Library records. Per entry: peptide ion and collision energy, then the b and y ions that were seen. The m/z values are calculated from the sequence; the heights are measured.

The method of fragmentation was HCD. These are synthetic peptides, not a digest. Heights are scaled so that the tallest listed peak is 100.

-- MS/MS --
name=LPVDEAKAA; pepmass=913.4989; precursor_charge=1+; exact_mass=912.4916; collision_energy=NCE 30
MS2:
	[211.144, 28] [b2]
	[289.187, 41] [y3]
	[310.213, 20] [b3]
	[360.224, 27] [y4]
	[425.239, 41] [b4]
	[489.267, 13] [y5]
	[554.282, 65] [b5]
	[604.294, 23] [y6]
	[625.319, 89] [b6]
	[753.414, 100] [b7]
	[800.415, 24] [y8]
	[824.451, 100] [b8]

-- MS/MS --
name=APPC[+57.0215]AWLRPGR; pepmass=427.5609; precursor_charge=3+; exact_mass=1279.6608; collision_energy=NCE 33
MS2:
	[169.097, 10] [b2]
	[175.119, 19] [y1]
	[243.151, 5] [y4^2]
	[329.193, 2] [y3]
	[392.732, 2] [y6^2]
	[428.251, 10] [y7^2]
	[485.294, 14] [y4]
	[508.266, 17] [y8^2]
	[556.793, 100] [y9^2]
	[598.378, 3] [y5]
	[605.319, 4] [y10^2]
	[784.458, 3] [y6]
	[855.495, 2] [y7]
	[1015.525, 1] [y8]

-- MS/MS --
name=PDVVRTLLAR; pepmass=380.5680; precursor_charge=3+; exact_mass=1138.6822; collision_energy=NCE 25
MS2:
	[175.119, 3] [y1]
	[213.087, 5] [b2]
	[359.240, 3] [y3]
	[365.240, 2] [y6^2]
	[414.774, 8] [y7^2]
	[464.309, 32] [y8^2]
	[521.822, 100] [y9^2]
	[573.372, 2] [y5]

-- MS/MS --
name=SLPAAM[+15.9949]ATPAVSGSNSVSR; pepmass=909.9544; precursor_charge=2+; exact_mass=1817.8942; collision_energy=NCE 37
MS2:
	[175.119, 3] [y1]
	[201.123, 2] [b2]
	[262.151, 2] [y2]
	[298.176, 2] [b3]
	[369.213, 1] [b4]
	[440.250, 1] [b5]
	[448.251, 2] [y4]
	[530.773, 2] [y11^2]
	[562.294, 2] [y5]
	[649.326, 1] [y6]
	[706.348, 5] [y7]
	[793.380, 15] [y8]
	[809.896, 3] [y17^2]
	[892.448, 6] [y9]
	[963.485, 5] [y10]
	[1060.538, 100] [y11]
	[1161.586, 20] [y12]
	[1232.623, 18] [y13]
	[1379.658, 3] [y14]
	[1450.695, 2] [y15]

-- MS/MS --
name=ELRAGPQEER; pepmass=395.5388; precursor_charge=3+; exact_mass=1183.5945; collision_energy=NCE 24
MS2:
	[175.119, 10] [y1]
	[304.162, 32] [y2]
	[312.677, 7] [b6^2]
	[329.661, 27] [y5^2]
	[433.204, 100] [y3]
	[471.741, 22] [y8^2]
	[527.294, 15] [b5]
	[528.283, 15] [y9^2]
	[561.263, 37] [y4]
	[658.315, 5] [y5]

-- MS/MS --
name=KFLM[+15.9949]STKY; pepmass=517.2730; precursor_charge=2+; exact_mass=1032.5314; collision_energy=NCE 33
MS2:
	[182.081, 100] [y1]
	[276.171, 18] [b2]
	[310.176, 45] [y2]
	[389.255, 23] [b3]
	[411.224, 14] [y3]
	[426.736, 9] [b7^2]
	[498.256, 27] [y4]
	[536.290, 14] [b4]
	[623.322, 9] [b5]
	[645.291, 27] [y5]
	[724.370, 45] [b6]
	[758.375, 59] [y6]
	[852.465, 23] [b7]
	[905.444, 55] [y7]

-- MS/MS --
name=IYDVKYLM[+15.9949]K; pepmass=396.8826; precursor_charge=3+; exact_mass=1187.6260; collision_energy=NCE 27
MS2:
	[147.113, 19] [y1]
	[277.155, 5] [b2]
	[294.148, 9] [y2]
	[349.699, 9] [y5^2]
	[392.182, 6] [b3]
	[399.233, 39] [y6^2]
	[407.232, 7] [y3]
	[456.747, 35] [y7^2]
	[538.278, 100] [y8^2]
	[570.296, 29] [y4]
	[619.345, 5] [b5]
	[698.391, 21] [y5]
	[782.408, 4] [b6]
	[797.459, 11] [y6]
	[912.486, 7] [y7]

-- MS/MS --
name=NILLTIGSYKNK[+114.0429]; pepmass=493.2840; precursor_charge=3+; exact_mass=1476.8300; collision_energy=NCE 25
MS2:
	[228.134, 43] [b2]
	[261.156, 21] [y1]
	[333.682, 7] [y4^2]
	[341.218, 10] [b3]
	[377.198, 7] [y5^2]
	[405.709, 12] [y6^2]
	[462.251, 19] [y7^2]
	[503.294, 24] [y3]
	[512.775, 35] [y8^2]
	[555.350, 14] [b5]
	[569.317, 32] [y9^2]
	[625.859, 41] [y10^2]
	[666.357, 15] [y4]
	[682.401, 17] [y11^2]
	[753.389, 26] [y5]
	[810.410, 100] [y6]
	[923.495, 28] [y7]
	[1024.542, 41] [y8]

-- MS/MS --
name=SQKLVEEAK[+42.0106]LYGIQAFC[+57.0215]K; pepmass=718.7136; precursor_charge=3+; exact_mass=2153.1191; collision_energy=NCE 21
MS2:
	[147.113, 9] [y1]
	[307.143, 19] [y2]
	[344.193, 5] [b3]
	[454.212, 8] [y3]
	[493.742, 39] [y8^2]
	[525.249, 22] [y4]
	[528.290, 70] [b9^2]
	[550.284, 6] [y9^2]
	[556.345, 7] [b5]
	[584.832, 40] [b10^2]
	[635.337, 6] [y10^2]
	[653.308, 31] [y5]
	[666.364, 22] [b11^2]
	[694.875, 20] [b12^2]
	[766.392, 17] [y6]
	[815.446, 6] [b14^2]
	[823.413, 79] [y7]
	[885.468, 6] [b8]
	[924.499, 7] [b16^2]
	[986.476, 100] [y8]
	[1004.514, 8] [b17^2]
	[1055.573, 25] [b9]
	[1099.560, 40] [y9]
	[1168.657, 24] [b10]

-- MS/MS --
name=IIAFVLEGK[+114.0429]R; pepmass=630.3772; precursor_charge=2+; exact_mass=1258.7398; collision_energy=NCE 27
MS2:
	[175.119, 6] [y1]
	[227.175, 45] [b2]
	[298.213, 34] [b3]
	[358.706, 1] [y5^2]
	[408.240, 3] [y6^2]
	[445.281, 16] [b4]
	[474.278, 29] [y3]
	[481.775, 6] [y7^2]
	[517.293, 20] [y8^2]
	[544.349, 17] [b5]
	[573.835, 8] [y9^2]
	[603.321, 39] [y4]
	[657.433, 4] [b6]
	[716.405, 81] [y5]
	[786.476, 2] [b7]
	[815.473, 53] [y6]
	[962.542, 41] [y7]
	[1033.579, 100] [y8]
	[1085.635, 1] [b9]
	[1146.663, 5] [y9]

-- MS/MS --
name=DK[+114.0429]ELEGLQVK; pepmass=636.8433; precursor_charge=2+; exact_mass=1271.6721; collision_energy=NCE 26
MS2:
	[147.113, 24] [y1]
	[246.181, 30] [y2]
	[358.172, 36] [b2]
	[374.240, 20] [y3]
	[487.215, 30] [b3]
	[487.324, 4] [y4]
	[514.256, 5] [b8^2]
	[544.345, 49] [y5]
	[579.330, 39] [y9^2]
	[600.299, 20] [b4]
	[673.388, 49] [y6]
	[729.341, 20] [b5]
	[786.472, 54] [y7]
	[899.447, 17] [b7]
	[915.515, 100] [y8]
	[1027.505, 22] [b8]
	[1126.574, 19] [b9]

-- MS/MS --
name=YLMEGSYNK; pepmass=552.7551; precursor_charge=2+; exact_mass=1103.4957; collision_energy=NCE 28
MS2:
	[147.113, 2] [y1]
	[261.156, 5] [y2]
	[277.155, 32] [b2]
	[408.195, 3] [b3]
	[414.681, 4] [y7^2]
	[424.219, 3] [y3]
	[511.251, 2] [y4]
	[568.273, 17] [y5]
	[697.315, 27] [y6]
	[828.356, 100] [y7]
	[941.440, 15] [y8]